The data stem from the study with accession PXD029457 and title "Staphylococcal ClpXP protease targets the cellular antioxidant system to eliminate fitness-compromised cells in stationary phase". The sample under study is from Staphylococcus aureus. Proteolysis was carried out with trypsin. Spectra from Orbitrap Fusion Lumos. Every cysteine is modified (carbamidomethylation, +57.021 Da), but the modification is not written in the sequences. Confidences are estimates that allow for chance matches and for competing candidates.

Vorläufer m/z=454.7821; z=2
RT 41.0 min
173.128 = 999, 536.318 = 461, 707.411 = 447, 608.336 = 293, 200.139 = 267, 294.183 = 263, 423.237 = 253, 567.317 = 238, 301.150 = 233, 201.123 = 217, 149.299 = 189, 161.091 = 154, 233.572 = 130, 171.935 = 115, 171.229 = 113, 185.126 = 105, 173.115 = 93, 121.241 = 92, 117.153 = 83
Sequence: ALTHIIVAA (secure, 99%)
Formula: C42H73N11O11 | Theoretical neutral mass: 907.5491 Da | Explained intensity: 21% | Cleavages seen: 4 of 8 | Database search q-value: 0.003 | Precursor neutral mass: 907.550 Da | Stretches of unproven order: A1-L2, T3-H4, I6-V7
Ions assigned: 536.318 is b5 | 423.237 is b4 | 161.091 is y2 | 185.126 is b2